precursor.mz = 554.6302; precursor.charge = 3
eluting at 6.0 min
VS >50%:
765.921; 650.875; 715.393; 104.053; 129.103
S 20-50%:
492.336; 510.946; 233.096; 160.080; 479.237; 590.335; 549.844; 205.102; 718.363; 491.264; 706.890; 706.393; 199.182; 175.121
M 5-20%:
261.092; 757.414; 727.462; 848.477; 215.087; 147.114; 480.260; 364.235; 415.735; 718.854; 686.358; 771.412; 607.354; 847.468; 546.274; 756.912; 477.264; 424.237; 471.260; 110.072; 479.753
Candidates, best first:
  MTESDDKKPIVSRR [almost certain]
PTMs: none | Bonds covered: 8 of 13 | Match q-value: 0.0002 | Precursor neutral mass: 1660.869 Da | Stretches of unproven order: P9-R13
Ion assignments: {"175.121": "y1", "727.462": "y6", "364.235": "y6 2+", "492.336": "y8 2+", "549.844": "y9 2+", "607.354": "y10 2+", "650.875": "y11 2+", "715.393": "y12 2+", "477.264": "y12 3+", "765.921": "y13 2+", "510.946": "y13 3+", "233.096": "b2", "706.393": "y12-H2O 2+", "706.890": "y12-NH3 2+", "756.912": "y13-H2O 2+", "757.414": "y13-NH3 2+", "215.087": "b2-H2O", "205.102": "a2", "104.053": "imm M"}

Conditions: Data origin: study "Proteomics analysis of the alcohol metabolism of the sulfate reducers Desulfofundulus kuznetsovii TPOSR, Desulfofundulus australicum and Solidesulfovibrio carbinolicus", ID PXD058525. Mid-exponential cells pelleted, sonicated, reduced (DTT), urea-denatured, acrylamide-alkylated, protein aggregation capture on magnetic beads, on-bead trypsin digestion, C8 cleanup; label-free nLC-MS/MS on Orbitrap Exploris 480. Conditions of this sample: material: cells; genotype: wild type; treatment: electron donor: ethanol; dose: 20 mM; medium: sulfate basal medium with cobalt and vitamin B12; time: mid-exponential phase. The protease used was trypsin. Run on Orbitrap Exploris 480, fragmented with HCD.